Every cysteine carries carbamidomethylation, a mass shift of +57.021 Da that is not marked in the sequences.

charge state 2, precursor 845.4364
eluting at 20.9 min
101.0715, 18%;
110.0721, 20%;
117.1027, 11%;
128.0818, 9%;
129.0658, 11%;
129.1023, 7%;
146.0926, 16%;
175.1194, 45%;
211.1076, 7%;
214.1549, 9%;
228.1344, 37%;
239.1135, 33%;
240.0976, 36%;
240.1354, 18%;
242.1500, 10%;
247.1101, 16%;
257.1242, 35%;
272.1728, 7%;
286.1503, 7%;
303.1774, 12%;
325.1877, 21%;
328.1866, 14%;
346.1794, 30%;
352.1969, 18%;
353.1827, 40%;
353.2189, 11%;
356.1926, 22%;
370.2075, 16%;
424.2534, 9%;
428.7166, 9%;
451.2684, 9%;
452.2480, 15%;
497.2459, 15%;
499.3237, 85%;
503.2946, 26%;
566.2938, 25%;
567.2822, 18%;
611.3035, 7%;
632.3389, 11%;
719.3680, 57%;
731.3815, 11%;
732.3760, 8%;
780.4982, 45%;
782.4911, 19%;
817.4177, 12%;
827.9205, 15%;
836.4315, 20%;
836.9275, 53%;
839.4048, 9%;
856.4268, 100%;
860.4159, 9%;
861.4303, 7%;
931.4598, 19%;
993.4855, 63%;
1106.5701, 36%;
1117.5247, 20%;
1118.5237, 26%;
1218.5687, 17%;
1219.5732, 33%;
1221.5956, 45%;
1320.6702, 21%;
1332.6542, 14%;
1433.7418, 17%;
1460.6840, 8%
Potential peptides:
* QQLVDLHHSESLQR (very high)
Modified residues: none
Elemental formula: C71H116N24O24
Mass error: -0.7 ppm
Matched intensity: 61%
Bonds covered: 11 of 13
Organism: Homo sapiens
Measured neutral mass: 1688.858 Da
Order not shown by the fragments: S11-L12
Interpreted peaks: 101.0715 (a1+), 110.0721 (imm(H)), 175.1194 (y1+), 214.1549 (internal QL-CO), 239.1135 (b2-H2O+), 240.0976 (b2-NH3+), 242.1500 (internal QL), 257.1242 (b2+), 286.1503 (y2-NH3+), 303.1774 (y2+), 328.1866 (internal LVD), 352.1969 (b3-H2O+), 353.1827 (b3-NH3+), 370.2075 (b3+), 428.7166 (y7++), 451.2684 (b4-H2O+), 452.2480 (b4-NH3+), 497.2459 (y8++), 503.2946 (y4+), 566.2938 (b5-H2O+), 567.2822 (b5-NH3+), 611.3035 (y10++), 632.3389 (y5+), 719.3680 (y6+), 817.4177 (b7-NH3+), 836.4315 (precursor-H2O++), 836.9275 (precursor-NH3++), 839.4048 (y7-NH3+), 856.4268 (y7+), 993.4855 (y8+), 1106.5701 (y9+), 1221.5956 (y10+), 1320.6702 (y11+), 1433.7418 (y12+)

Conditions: Organism of origin: Homo sapiens. Sample details: material: purified centrosomes; extract: centrosome fraction; method: nanoLC-MS/MS, Q Exactive. Digestion protease: trypsin. Which fragmentation method? HCD.